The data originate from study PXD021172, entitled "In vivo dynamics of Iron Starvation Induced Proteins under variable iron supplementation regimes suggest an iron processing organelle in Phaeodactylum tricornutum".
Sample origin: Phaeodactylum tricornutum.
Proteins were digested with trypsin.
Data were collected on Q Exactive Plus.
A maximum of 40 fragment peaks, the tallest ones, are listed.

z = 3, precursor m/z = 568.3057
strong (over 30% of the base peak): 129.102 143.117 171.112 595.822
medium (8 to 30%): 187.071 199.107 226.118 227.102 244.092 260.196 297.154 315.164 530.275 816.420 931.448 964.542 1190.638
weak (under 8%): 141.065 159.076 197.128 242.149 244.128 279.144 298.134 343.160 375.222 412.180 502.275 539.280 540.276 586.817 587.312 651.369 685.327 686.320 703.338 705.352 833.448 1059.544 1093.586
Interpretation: GLADGVPEANKYLDKL
Conf.: very high
Modified residues: none
Molecular formula: C76H123N19O25
Theoretical neutral mass: 1701.8938 Da
Error: +0.9 ppm
Explained intensity: 69%
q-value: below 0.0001
Species: Phaeodactylum tricornutum
Peak identities: 260.196 (y2 +KL), 375.222 (y3 +D), 651.369 (y5 +YL), 964.542 (y8 +ANK), 1093.586 (y9 +E), 1190.638 (y10 +P), 595.822 (y10(2+)), 171.112 (b2 +GL), 242.149 (b3 +A), 586.817 (y10-H2O(2+)), 587.312 (y10-NH3(2+)), 143.117 (a2), 159.076 (AD-CO internal), 187.071 (AD internal), 197.128 (VP internal), 199.107 (PE-CO internal), 227.102 (PE internal), 244.092 (ADG internal), 244.128 (DK internal), 343.160 (ADGV internal), 412.180 (PEAN internal), 540.276 (PEANK internal), 703.338 (PEANKY internal)